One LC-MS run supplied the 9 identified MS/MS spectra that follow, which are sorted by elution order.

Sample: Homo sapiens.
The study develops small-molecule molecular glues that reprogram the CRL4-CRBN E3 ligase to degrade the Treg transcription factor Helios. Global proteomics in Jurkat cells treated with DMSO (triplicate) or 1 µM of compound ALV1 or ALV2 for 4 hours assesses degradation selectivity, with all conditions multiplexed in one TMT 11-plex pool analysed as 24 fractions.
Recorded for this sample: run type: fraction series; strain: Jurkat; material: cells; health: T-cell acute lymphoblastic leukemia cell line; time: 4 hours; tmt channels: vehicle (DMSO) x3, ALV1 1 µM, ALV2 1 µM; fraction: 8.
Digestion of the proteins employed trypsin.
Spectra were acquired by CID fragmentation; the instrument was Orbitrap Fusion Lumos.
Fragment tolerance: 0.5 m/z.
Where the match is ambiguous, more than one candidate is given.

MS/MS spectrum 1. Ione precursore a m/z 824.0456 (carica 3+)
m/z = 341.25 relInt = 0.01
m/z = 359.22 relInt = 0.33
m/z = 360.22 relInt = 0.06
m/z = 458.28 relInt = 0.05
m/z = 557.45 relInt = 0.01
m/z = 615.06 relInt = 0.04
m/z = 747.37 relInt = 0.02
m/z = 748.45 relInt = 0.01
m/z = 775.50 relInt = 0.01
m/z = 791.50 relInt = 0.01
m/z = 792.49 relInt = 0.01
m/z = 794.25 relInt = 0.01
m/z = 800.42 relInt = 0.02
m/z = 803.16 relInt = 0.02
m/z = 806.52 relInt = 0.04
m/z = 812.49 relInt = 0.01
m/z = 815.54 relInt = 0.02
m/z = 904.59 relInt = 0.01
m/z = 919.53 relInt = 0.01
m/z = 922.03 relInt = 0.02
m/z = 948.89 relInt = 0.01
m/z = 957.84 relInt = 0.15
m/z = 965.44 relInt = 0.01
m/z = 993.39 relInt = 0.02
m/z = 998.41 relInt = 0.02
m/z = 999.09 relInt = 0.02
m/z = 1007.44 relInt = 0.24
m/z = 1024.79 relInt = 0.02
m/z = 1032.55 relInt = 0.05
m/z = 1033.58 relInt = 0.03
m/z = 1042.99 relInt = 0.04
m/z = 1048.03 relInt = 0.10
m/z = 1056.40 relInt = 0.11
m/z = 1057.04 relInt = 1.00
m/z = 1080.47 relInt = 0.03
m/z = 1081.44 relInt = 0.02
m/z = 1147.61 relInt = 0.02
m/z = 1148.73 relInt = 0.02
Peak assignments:
mz,ion
359.22,y3
458.28,y4
1057.04,y18^2
1032.55,b7
957.84,b14^2
1056.40,b16^2
1148.73,b18^2
360.22,y3 M+1
1033.58,b7 M+1
Best candidate: [+229.1629]-QC[+57.0215]TQATLDSC[+57.0215]EENM[+15.9949]VVPSR [very likely, 90%]
Modifications: a TMT 6/10/11-plex tag on the N-terminus, carbamidomethylation on C2, carbamidomethylation on C10 and oxidation on M14 | Elemental formula: C95[13C]4H165N28[15N]O38S3 | Precursor mass error: +0.5 ppm | Backbone bonds with an ion: 6 of 18 | Protein match: Mitotic checkpoint serine/threonine-protein kinase BUB1 (BUB1, O43683) | Species: Homo sapiens

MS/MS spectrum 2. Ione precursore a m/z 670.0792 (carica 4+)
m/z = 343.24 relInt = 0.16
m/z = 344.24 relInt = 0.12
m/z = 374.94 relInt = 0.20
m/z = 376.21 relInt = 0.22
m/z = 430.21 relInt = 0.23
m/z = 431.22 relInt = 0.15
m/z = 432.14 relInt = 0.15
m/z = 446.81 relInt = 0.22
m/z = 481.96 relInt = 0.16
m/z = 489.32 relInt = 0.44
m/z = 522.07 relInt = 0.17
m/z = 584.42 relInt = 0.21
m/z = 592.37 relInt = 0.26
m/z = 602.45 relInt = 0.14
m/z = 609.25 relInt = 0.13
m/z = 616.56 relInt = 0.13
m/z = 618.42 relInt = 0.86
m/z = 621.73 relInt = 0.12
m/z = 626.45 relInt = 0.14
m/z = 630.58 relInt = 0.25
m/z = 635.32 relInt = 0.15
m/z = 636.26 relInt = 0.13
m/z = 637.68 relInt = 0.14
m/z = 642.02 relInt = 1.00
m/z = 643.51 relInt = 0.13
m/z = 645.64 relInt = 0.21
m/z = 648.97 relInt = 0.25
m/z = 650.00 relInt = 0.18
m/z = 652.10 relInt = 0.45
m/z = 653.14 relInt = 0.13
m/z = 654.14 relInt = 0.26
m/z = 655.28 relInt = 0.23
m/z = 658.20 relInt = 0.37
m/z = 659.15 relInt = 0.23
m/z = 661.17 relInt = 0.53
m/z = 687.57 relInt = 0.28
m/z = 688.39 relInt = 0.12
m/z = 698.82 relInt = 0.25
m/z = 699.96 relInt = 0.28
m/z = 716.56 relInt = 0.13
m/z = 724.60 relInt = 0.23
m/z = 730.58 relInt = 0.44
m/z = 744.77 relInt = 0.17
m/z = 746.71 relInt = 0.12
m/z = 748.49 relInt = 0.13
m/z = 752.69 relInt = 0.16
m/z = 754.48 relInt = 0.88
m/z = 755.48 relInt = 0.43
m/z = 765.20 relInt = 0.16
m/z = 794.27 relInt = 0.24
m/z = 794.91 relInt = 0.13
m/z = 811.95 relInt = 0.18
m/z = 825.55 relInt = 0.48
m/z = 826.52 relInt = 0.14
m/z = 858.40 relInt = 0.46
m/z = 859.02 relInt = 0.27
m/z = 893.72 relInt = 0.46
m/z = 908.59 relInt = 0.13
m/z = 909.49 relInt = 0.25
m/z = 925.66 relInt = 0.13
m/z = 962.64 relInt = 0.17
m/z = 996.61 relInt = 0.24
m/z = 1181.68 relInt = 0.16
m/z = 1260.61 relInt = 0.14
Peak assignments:
mz,ion
584.42,y5
754.48,y7
825.55,y8
962.64,y9
481.96,y9^2
652.10,y12^2
811.95,y14^2
893.72,y15^2
730.58,y18^3
489.32,b3
618.42,b4
446.81,b6^2
744.77,b10^2
858.40,b12^2
661.17,b15^3
642.02,y16^3 or b14^3
826.52,y8 M+1
Best candidate: [+229.1629]-SGDEHHYC[+57.0215]C[+57.0215]IVQHAGLAQPLR [near certain, 99%]
Modifications: a TMT 6/10/11-plex tag on the N-terminus, carbamidomethylation on C8 and carbamidomethylation on C9 | Elemental formula: C111[13C]4H178N35[15N]O34S2 | Precursor mass error: +0.9 ppm | Backbone bonds with an ion: 11 of 20 | Protein match: IgG receptor FcRn large subunit p51 (FCGRT, P55899) | Species: Homo sapiens

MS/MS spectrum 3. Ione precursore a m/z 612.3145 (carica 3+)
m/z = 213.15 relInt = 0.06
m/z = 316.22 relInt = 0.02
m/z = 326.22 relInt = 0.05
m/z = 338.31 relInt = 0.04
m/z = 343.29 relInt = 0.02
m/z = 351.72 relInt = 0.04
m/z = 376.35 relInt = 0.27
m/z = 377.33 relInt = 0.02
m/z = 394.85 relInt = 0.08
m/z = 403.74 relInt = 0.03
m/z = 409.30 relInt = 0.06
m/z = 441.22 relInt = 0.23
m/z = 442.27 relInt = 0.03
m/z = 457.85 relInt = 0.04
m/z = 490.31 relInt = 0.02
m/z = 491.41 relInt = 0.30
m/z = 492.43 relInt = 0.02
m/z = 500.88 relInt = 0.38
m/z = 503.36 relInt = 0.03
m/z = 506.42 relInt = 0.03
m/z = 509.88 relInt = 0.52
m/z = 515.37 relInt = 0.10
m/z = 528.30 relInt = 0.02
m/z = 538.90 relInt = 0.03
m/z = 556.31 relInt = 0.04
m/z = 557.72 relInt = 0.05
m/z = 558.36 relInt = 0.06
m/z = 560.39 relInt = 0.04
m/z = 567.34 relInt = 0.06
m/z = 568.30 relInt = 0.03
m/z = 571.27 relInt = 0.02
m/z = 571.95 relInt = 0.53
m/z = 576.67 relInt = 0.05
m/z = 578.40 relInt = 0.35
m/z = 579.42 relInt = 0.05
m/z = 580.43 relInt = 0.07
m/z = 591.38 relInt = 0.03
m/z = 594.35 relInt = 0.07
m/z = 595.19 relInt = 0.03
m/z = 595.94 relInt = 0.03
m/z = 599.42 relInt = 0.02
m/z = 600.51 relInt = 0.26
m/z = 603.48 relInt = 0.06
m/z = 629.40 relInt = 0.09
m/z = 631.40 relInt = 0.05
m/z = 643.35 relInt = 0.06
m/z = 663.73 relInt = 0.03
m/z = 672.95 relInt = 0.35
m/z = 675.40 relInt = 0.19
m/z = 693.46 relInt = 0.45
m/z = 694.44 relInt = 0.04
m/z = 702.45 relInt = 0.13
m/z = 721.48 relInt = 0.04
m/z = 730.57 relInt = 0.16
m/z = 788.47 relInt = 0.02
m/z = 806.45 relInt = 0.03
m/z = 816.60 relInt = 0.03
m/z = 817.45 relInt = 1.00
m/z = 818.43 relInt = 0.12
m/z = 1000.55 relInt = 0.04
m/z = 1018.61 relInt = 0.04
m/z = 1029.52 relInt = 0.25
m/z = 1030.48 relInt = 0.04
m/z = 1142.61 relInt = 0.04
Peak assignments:
mz,ion
376.35,y1
491.41,y2
578.40,y3
693.46,y4
806.45,y5
1018.61,y7
509.88,y7^2
567.34,y8^2
343.29,b1
503.36,b2
631.40,b3
702.45,b4
817.45,b5
457.85,b6^2
1029.52,b7
515.37,b7^2
1142.61,b8
571.95,b8^2
629.40,b9^2
672.95,b10^2
730.57,b11^2
560.39,y3-H2O
675.40,y4-H2O
788.47,y5-H2O
1000.55,y7-H2O
500.88,y7-H2O^2
377.33,y1 M+1
492.43,y2 M+1
579.42,y3 M+1
694.44,y4 M+1
818.43,b5 M+1
1030.48,b7 M+1
Best candidate: [+229.1629]-LC[+57.0215]QADPDLDSDK[+229.1629] [near certain, 99%]
Modifications: a TMT 6/10/11-plex tag on the N-terminus, carbamidomethylation on C2 and a TMT 6/10/11-plex tag on K12 | Elemental formula: C71[13C]8H129N17[15N]2O28S | Precursor mass error: +1.8 ppm | Backbone bonds with an ion: 11 of 11 | Protein match: BTB/POZ domain-containing protein KCTD5 (KCTD5, Q9NXV2) | Species: Homo sapiens

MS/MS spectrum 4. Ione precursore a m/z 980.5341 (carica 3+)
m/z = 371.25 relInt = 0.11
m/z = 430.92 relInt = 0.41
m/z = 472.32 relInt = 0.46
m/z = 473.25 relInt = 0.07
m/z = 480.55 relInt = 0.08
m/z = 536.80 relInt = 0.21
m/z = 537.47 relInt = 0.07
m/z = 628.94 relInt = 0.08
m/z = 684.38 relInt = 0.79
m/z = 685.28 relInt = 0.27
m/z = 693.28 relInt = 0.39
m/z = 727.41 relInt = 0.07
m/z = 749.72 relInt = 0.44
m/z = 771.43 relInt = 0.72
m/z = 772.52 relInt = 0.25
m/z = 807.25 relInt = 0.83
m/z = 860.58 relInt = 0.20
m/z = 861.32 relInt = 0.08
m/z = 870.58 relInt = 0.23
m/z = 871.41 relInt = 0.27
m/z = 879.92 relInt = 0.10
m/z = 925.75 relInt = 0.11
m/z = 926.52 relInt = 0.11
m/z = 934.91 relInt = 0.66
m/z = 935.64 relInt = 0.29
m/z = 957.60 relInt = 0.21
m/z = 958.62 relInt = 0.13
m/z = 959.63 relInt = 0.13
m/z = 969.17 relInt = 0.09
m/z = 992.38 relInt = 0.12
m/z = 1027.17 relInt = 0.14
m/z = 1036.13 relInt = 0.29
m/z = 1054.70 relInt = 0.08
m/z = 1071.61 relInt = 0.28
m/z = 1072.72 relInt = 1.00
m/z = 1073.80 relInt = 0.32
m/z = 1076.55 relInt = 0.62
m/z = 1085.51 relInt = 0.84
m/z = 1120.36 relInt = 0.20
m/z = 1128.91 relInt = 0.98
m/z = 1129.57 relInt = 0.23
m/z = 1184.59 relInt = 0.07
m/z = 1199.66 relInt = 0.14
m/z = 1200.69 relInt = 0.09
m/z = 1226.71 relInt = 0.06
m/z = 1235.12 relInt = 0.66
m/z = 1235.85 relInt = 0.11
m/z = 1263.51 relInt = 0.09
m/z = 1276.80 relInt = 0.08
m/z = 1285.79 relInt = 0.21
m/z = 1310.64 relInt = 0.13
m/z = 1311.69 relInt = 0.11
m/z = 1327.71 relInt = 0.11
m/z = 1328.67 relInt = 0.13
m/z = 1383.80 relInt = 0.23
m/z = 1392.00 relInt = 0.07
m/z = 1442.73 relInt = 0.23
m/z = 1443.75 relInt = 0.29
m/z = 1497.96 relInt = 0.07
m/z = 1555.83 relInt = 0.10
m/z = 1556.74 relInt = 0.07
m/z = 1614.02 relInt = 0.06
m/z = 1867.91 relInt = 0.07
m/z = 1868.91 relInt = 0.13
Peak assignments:
mz,ion
371.25,y3
472.32,y4
684.38,y6
771.43,y7
870.58,y8
957.60,y9
1071.61,y10
1199.66,y11
1327.71,y12
1442.73,y13
1555.83,y14
1867.91,y17
860.58,b4
430.92,b4^2
480.55,b5^2
1072.72,b6
628.94,b8^2
693.28,b9^2
1497.96,b10
749.72,b10^2
807.25,b11^2
871.41,b12^2
992.38,b14^2
1085.51,b16^2
1128.91,b17^2
1235.12,b19^2
1310.64,y12-NH3
727.41,b3-H2O
1054.70,b6-H2O
934.91,y17^2 or b13^2
473.25,y4 M+1
685.28,y6 M+1
772.52,y7 M+1
958.62,y9 M+1
1073.80,b6 M+1
1200.69,y11 M+1
1311.69,y12-NH3 M+1
1556.74,y14 M+1
Best candidate: [+229.1629]-K[+229.1629]GTDVLPSQIDQQNSVSPDTPVR [near certain, 99%]
Modifications: a TMT 6/10/11-plex tag on the N-terminus and a TMT 6/10/11-plex tag on K1 | Elemental formula: C120[13C]8H213N33[15N]2O43 | Precursor mass error: +1.3 ppm | Backbone bonds with an ion: 15 of 22 | Protein match: Ligand-dependent nuclear receptor-interacting factor 1 (LRIF1, Q5T3J3) | Species: Homo sapiens

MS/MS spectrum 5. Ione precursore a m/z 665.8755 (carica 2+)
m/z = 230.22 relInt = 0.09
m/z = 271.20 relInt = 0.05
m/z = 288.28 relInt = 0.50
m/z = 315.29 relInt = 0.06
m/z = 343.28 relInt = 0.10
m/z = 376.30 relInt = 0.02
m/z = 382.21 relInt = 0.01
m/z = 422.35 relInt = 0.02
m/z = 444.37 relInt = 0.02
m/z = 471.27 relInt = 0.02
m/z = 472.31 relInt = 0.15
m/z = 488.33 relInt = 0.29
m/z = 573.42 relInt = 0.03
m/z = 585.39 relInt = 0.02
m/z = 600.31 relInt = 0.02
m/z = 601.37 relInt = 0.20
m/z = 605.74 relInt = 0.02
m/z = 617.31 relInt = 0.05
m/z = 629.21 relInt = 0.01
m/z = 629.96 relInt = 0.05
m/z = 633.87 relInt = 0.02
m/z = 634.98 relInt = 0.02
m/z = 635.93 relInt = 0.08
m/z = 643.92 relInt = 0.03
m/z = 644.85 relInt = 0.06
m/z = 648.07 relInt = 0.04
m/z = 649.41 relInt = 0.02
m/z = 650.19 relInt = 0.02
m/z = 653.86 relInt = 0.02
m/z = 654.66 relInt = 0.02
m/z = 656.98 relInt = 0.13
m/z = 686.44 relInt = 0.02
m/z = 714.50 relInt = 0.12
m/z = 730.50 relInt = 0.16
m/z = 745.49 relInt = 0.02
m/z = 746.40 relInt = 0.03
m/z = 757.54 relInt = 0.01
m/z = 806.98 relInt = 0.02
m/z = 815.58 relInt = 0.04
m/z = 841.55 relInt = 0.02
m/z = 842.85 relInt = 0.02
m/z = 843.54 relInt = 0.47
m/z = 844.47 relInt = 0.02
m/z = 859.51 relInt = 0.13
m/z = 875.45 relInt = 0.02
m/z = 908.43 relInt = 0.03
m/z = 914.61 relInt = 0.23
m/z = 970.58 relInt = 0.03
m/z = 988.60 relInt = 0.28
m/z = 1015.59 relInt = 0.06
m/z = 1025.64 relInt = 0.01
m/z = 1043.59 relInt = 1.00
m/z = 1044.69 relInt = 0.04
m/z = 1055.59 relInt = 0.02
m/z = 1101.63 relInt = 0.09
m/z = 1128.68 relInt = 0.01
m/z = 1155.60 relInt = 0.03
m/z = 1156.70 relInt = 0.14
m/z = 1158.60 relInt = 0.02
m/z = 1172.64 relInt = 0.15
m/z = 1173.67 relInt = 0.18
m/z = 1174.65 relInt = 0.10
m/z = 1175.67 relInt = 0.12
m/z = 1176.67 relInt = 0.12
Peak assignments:
mz,ion
288.28,y2
488.33,y4
617.31,y5
730.50,y6
859.51,y7
988.60,y8
343.28,b1
472.31,b2
601.37,b3
714.50,b4
843.54,b5
914.61,b6
1043.59,b7
1156.70,b8
271.20,y2-NH3
841.55,y7-H2O
970.58,y8-H2O
1025.64,b7-H2O
315.29,a1
444.37,a2
573.42,a3
815.58,a5
1015.59,a7
656.98,precursor-H2O^2
844.47,b5 M+1
1044.69,b7 M+1
Best candidate: [+229.1629]-IEELEAELR [very likely, 95%]
Modifications: a TMT 6/10/11-plex tag on the N-terminus | Elemental formula: C55[13C]4H100N13[15N]O20 | Precursor mass error: +1.6 ppm | Backbone bonds with an ion: 8 of 8 | Protein match: Homer protein homolog 2 (HOMER2, Q9NSB8) | Species: Homo sapiens

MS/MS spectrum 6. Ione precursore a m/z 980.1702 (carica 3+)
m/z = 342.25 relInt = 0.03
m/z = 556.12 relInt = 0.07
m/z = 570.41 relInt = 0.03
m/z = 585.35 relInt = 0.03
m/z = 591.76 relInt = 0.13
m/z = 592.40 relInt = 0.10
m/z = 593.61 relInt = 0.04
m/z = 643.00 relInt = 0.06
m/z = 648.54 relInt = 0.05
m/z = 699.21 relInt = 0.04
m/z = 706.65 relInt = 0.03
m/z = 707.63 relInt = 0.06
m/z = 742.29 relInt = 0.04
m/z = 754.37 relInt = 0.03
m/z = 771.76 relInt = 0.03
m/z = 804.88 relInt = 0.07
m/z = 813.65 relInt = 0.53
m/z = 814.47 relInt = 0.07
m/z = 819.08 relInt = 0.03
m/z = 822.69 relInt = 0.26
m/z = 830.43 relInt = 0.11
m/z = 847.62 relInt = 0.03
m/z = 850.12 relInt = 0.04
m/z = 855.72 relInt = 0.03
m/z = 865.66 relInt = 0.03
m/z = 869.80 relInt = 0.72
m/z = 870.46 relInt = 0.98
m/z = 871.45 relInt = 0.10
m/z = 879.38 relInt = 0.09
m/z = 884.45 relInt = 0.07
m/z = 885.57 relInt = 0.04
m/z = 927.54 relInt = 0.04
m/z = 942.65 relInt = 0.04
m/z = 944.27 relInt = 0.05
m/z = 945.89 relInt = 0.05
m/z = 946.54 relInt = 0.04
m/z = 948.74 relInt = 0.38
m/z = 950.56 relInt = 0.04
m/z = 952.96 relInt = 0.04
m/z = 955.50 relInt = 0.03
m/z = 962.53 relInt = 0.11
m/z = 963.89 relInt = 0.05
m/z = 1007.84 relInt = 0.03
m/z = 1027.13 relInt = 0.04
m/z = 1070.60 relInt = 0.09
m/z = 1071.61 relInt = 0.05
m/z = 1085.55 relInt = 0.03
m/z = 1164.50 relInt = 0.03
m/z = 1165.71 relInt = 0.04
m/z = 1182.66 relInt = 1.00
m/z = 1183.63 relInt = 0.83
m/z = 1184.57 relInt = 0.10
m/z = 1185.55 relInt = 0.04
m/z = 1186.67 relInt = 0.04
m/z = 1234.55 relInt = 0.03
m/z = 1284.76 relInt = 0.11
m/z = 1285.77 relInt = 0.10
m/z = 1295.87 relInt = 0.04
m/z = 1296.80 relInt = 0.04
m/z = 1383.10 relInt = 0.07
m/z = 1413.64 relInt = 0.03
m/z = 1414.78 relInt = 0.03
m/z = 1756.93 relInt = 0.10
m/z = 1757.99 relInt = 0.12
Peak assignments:
mz,ion
1085.55,y10
1182.66,y11
591.76,y11^2
1295.87,y12
648.54,y12^2
585.35,b4
884.45,b7
1070.60,b9
1284.76,b11
1413.64,b12
822.69,b14^2
1756.93,b15
879.38,b15^2
927.54,b16^2
1165.71,y11-NH3
819.08,y15-H2O^2
813.65,b14-H2O^2
885.57,b7 M+1
1071.61,b9 M+1
1183.63,y11 M+1
1285.77,b11 M+1
1296.80,y12 M+1
1414.78,b12 M+1
1757.99,b15 M+1
Best candidate: [+229.1629]-GGLQNGQSVDVEETLPSEPENGALLR [very likely, 90%]
Modifications: a TMT 6/10/11-plex tag on the N-terminus | Elemental formula: C121[13C]4H205N34[15N]O46 | Precursor mass error: +0.2 ppm | Backbone bonds with an ion: 8 of 25 | Protein match: Zinc finger protein 839 (ZNF839, A8K0R7) | Species: Homo sapiens

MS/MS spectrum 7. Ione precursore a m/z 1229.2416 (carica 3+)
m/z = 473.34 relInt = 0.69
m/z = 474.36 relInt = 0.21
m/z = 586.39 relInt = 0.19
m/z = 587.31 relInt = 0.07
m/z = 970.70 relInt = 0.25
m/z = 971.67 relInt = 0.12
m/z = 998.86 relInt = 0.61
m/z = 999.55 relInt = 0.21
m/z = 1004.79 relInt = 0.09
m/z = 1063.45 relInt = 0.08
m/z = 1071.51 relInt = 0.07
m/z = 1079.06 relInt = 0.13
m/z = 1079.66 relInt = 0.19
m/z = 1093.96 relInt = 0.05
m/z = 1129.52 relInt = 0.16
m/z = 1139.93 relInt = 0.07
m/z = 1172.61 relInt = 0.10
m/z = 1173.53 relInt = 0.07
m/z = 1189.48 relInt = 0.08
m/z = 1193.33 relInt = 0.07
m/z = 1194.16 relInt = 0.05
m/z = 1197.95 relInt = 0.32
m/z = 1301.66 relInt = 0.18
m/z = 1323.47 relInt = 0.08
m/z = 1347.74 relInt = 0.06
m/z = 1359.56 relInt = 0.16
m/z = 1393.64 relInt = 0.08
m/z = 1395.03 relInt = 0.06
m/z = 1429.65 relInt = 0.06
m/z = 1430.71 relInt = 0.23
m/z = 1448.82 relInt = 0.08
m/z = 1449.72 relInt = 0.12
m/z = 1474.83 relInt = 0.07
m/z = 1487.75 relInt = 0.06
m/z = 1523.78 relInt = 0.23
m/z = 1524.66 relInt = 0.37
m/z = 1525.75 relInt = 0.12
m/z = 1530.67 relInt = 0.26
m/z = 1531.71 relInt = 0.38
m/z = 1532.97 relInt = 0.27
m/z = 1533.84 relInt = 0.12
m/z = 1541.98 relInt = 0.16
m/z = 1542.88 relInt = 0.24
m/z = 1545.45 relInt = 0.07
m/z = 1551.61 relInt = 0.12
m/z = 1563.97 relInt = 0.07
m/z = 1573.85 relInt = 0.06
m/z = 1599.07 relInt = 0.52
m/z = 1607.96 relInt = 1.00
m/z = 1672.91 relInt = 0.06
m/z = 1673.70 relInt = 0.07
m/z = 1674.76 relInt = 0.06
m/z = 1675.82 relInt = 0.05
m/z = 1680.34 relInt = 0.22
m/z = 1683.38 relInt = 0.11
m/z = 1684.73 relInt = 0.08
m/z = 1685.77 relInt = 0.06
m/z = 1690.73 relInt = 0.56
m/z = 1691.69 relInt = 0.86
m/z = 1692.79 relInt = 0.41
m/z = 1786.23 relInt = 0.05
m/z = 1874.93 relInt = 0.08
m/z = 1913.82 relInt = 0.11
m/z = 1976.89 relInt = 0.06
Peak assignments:
mz,ion
473.34,y2
586.39,y3
970.70,y7
1347.74,y10
1563.97,y12
998.86,y16^2
1129.52,y18^2
1193.33,y19^2
1172.61,b8
1301.66,b9
1429.65,b10
1530.67,b11
1690.73,b12
1874.93,b14
1448.82,b23-H2O^2
474.36,y2 M+1
587.31,y3 M+1
971.67,y7 M+1
1173.53,b8 M+1
Best candidate: [+229.1629]-VPDDEEEEEQTC[+57.0215]PSTFSEEM[+15.9949]TPTSVIPK[+229.1629] [very likely, 90%]
Modifications: a TMT 6/10/11-plex tag on the N-terminus, carbamidomethylation on C12, oxidation on M20 and a TMT 6/10/11-plex tag on K28 | Elemental formula: C150[13C]8H247N33[15N]2O61S2 | Precursor mass error: +2.1 ppm | Backbone bonds with an ion: 11 of 27 | Protein match: Phosphatase and actin regulator 4 (PHACTR4, Q8IZ21) | Species: Homo sapiens

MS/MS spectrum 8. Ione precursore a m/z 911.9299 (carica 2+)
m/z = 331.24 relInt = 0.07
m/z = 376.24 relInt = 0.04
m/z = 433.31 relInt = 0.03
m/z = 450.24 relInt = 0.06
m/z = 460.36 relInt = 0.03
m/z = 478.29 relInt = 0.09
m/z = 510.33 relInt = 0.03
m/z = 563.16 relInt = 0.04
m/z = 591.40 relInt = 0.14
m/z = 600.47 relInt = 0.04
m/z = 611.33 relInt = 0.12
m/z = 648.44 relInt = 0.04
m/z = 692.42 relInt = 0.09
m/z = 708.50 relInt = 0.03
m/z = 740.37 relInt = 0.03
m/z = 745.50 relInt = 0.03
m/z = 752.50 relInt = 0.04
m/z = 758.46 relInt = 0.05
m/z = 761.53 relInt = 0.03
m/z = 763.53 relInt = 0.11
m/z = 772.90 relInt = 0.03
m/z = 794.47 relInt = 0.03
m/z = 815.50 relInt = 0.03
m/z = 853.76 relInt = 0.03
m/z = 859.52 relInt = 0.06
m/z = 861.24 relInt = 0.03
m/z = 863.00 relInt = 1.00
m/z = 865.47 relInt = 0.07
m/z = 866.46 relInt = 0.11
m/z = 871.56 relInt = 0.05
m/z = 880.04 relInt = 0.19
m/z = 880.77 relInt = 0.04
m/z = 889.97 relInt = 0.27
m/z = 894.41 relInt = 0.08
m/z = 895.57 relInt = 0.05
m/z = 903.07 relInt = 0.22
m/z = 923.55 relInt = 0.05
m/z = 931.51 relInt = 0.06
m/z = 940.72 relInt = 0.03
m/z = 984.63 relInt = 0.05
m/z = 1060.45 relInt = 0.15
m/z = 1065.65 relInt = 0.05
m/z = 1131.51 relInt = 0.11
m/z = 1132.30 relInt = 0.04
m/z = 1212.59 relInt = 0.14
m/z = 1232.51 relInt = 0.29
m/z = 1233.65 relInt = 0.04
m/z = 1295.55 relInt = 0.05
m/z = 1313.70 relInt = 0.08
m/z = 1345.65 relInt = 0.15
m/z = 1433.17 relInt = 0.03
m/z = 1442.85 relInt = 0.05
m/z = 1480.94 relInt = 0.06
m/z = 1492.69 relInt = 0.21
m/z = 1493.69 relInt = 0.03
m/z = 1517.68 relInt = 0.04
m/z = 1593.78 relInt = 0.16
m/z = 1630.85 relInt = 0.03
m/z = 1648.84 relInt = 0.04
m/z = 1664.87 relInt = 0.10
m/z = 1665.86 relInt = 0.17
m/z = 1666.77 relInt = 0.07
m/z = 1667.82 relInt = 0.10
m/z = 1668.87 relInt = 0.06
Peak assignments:
mz,ion
510.33,y4
611.33,y5
740.37,y6
1060.45,y8
1131.51,y9
1232.51,y10
1345.65,y11
1492.69,y12
331.24,b1
478.29,b2
591.40,b3
692.42,b4
763.53,b5
923.55,b6
1212.59,b8
1313.70,b9
1517.68,b11
1648.84,b12
460.36,b2-H2O
745.50,b5-H2O
1065.65,b7-H2O
1295.55,b9-H2O
1630.85,b12-H2O
450.24,a2
903.07,precursor-H2O^2
1233.65,y10 M+1
1493.69,y12 M+1
Best candidate: [+229.1629]-TFLTAC[+57.0215]C[+57.0215]ETFGMR [near certain, 99%]
Modifications: a TMT 6/10/11-plex tag on the N-terminus, carbamidomethylation on C6 and carbamidomethylation on C7 | Elemental formula: C75[13C]4H124N19[15N]O23S3 | Precursor mass error: +2.1 ppm | Backbone bonds with an ion: 11 of 12 | Protein match: Guanine nucleotide exchange factor VAV3 (VAV3, Q9UKW4) | Species: Homo sapiens

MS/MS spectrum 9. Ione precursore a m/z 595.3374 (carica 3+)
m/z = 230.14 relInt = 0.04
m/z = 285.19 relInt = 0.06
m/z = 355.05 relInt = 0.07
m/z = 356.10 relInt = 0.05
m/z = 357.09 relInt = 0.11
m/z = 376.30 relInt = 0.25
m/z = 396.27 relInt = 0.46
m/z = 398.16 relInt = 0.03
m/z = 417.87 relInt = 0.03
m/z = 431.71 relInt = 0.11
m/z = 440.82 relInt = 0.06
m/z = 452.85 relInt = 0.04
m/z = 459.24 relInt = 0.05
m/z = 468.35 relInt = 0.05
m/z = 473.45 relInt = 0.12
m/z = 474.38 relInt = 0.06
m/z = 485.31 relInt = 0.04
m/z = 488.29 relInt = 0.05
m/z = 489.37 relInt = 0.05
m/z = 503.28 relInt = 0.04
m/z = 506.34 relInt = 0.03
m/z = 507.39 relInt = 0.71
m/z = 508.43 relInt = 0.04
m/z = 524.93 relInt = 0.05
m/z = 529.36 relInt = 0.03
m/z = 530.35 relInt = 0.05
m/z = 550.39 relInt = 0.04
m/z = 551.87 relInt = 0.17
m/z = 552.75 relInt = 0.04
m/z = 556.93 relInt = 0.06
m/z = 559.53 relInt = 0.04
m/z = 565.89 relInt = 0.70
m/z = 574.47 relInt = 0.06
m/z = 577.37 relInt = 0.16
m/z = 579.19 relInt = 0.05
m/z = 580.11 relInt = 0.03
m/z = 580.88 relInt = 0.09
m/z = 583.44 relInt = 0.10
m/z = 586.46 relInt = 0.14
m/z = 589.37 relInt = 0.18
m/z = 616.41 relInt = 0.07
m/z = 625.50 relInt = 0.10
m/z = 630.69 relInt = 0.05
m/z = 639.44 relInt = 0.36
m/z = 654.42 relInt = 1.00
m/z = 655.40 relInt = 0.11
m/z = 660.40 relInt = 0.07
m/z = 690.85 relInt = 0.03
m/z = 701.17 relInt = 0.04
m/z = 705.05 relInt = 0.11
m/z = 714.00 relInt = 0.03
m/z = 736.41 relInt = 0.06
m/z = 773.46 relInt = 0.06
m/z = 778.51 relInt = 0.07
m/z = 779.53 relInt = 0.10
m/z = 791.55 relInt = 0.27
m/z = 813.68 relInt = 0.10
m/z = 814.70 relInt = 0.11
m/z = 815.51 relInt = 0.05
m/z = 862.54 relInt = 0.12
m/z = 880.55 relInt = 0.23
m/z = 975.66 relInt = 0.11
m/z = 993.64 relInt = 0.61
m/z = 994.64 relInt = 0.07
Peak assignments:
mz,ion
376.30,y1
507.39,y2
654.42,y3
791.55,y4
396.27,y4^2
452.85,y5^2
503.28,y6^2
616.41,b3
779.53,b4
880.55,b5
440.82,b5^2
993.64,b6
565.89,b7^2
639.44,b8^2
705.05,b9^2
773.46,y4-H2O
862.54,b5-H2O
431.71,b5-H2O^2
975.66,b6-H2O
589.37,precursor-H2O^3
508.43,y2 M+1
655.40,y3 M+1
994.64,b6 M+1
Best candidate: [+229.1629]-SLWYTLHFMK[+229.1629] [near certain, 99%]
Modifications: a TMT 6/10/11-plex tag on the N-terminus and a TMT 6/10/11-plex tag on K10 | Elemental formula: C81[13C]8H132N16[15N]2O18S | Precursor mass error: +0.4 ppm | Backbone bonds with an ion: 7 of 9 | Protein match: GATOR2 complex protein MIOS (MIOS, Q9NXC5) | Species: Homo sapiens